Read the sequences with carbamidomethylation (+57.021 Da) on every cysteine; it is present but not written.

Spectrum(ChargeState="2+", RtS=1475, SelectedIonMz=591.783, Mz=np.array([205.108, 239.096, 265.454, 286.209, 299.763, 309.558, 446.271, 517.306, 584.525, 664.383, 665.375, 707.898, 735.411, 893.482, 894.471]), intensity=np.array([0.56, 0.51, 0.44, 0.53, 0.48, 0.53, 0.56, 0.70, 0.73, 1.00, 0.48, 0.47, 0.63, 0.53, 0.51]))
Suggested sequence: ECSAAFAAK(lac)R
Certainty: high, 90%
Elemental formula: C49H79N15O17S
Explained intensity: 28%
Bonds covered: 4 of 9
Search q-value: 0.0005
Source protein: Ras-responsive element-binding protein 1 (RREB1, Q92766)
Location: 794-803
Taxon: Homo sapiens
Order taken from the database: E1-C2, S3-A4, A5-F6, A8-R10
What each peak is: 446.271 = y3; 517.306 = y4; 735.411 = y6; 893.482 = y8

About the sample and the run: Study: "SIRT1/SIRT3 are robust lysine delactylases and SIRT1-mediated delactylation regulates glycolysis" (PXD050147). The sample under study is from Homo sapiens. Recorded for this sample: strain: HepG2; material: cells; health: hepatoblastoma; genotype: SIRT1 knockout; extract: lysine lactylation peptide enrichment (pan anti-Kla). Protease: trypsin. The mass spectrometer used was Q Exactive HF, with HCD as the fragmentation method.